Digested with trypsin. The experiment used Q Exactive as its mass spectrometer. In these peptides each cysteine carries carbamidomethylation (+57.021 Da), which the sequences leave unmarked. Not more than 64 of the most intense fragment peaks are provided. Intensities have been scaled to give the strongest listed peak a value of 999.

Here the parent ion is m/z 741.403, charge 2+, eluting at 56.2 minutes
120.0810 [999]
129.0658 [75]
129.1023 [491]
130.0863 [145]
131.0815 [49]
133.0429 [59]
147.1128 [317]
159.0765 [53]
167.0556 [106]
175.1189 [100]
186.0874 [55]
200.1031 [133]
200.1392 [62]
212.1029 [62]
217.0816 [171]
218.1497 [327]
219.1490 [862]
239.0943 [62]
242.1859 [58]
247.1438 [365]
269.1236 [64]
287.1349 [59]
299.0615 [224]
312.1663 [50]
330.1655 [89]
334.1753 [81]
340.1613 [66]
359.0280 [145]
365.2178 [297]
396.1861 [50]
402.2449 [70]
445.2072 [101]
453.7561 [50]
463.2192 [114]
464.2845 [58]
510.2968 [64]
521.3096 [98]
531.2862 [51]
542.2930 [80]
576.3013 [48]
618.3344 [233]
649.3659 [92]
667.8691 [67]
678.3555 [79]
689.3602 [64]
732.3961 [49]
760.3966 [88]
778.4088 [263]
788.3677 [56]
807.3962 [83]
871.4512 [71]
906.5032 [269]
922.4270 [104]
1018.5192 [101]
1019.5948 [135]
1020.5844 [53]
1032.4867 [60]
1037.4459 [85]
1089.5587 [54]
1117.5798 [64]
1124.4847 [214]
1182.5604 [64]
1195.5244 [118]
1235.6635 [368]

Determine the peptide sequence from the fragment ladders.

The precursor m/z of 741.403 at charge 2+ translates to a neutral mass of 1480.791 Da.

Here is the y series, read from the C-terminus and starting from water plus a proton (19.018):
y1 147.1128: +128.0950 = K
y2 218.1497: +71.0369 = A
y3 365.2178: +147.0681 = F
y4 464.2845: +99.0667 = V
y5 521.3096: +57.0251 = G
y6 649.3659: +128.0563 = Q
y7 778.4088: +129.0429 = E
y8 906.5032: +128.0944 = K
y9 1019.5948: +113.0916 = L/I
y11 1235.6635: +216.0687 = a gap that may be D + T, or E + S (this step gives no order)
From the last y ion to the intact peptide (MH+): 246.14 = a gap that may be F + V (this step gives no order)

b-ion ladder, read starting at the N-terminus, from a single proton (1.007):
b2 247.1438: +246.1365 = a gap that may be F + V (this step gives no order)
b3 334.1753: +87.0315 = S
b4 463.2192: +129.0439 = E
b5 576.3013: +113.0821 = L/I
b 1018.5192: +442.2179 = residues not identified by this step
b 1117.5798: +99.0606 = V
Remaining mass between the last b ion and MH+ - H2O: 346.21 = residues not identified by this step

Result: (246.1365 Da)SELKEQGVFAK, incomplete where a mass is shown. L is written for L/I.

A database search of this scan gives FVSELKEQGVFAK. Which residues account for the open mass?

- FV: calculated 246.137, observed 246.1365
Its calculated mass is 1480.793 Da, and the precursor gives 1480.791.

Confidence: 0.99
Fragment assignments: 120.0810: imm(F), 129.1023: y1-H2O, 130.0863: y1-NH3, 147.1128: y1, 186.0874: internal QG, 200.1392: y2-H2O, 217.0816: internal SE, 218.1497: y2, 219.1490: a2, 242.1859: internal LK, 247.1438: b2, 330.1655: internal SEL, 334.1753: b3, 365.2178: y3, 445.2072: b4-H2O, 453.7561: y8++, 463.2192: b4, 464.2845: y4, 510.2968: y9++, 521.3096: y5, 576.3013: b5, 618.3344: y11++, 649.3659: y6, 667.8691: y12++, 732.3961: parent-H2O++, 760.3966: y7-H2O, 778.4088: y7, 906.5032: y8, 1018.5192: b9, 1019.5948: y9, 1117.5798: b10, 1235.6635: y11